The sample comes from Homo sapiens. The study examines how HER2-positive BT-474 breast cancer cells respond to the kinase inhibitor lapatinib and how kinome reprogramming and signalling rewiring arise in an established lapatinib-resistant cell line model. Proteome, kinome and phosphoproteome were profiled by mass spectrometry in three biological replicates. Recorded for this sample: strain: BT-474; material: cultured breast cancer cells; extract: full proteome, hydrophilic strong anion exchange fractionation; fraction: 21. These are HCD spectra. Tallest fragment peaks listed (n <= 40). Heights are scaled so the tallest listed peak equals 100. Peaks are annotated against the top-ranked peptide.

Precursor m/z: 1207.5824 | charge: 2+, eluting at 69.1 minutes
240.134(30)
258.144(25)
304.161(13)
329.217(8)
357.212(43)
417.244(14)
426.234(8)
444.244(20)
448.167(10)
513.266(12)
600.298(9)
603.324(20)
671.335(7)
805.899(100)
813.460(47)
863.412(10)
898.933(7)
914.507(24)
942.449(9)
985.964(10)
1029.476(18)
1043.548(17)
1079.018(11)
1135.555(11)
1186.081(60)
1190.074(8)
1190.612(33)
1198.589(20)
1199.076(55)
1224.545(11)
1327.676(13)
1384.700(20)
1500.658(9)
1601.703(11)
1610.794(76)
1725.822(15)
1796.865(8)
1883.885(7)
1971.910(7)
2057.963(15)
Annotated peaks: b2-H2O (240.13); b2 (258.14); y2 (304.16); a3 (329.22); b3 (357.21); y3 (417.24); b4-H2O (426.23); b4 (444.24); b5-H2O (513.27); b6-H2O (600.30); y4 (603.32); b7-H2O (671.34); y13²⁺ (805.90); y6 (813.46); y14²⁺ (863.41); y15²⁺ (898.93); y7 (914.51); y16²⁺ (942.45); y17²⁺ (985.96); y18²⁺ (1029.48); y8 (1043.55); y19²⁺ (1079.02); y20²⁺ (1135.56); y9 (1190.61); p-NH3²⁺ (1199.08); b12 (1224.55); y10 (1327.68); y11 (1384.70); b14 (1500.66); b15 (1601.70); y13 (1610.79); y14 (1725.82); y15 (1796.87); y16 (1883.89); y18 (2057.96)
ID: (carb)-TLVSSSADPEGHFETPIWIER - 99%
Mods: carbamylation on the N-terminus
Molecular formula: C107H160N28O36
Intensity explained: 88%
Bonds covered: 17 of 20
Source protein: Neutral alpha-glucosidase AB (GANAB, Q14697)
Residues: 871-891
Species: Homo sapiens
Neutral mass: 2413.150 Da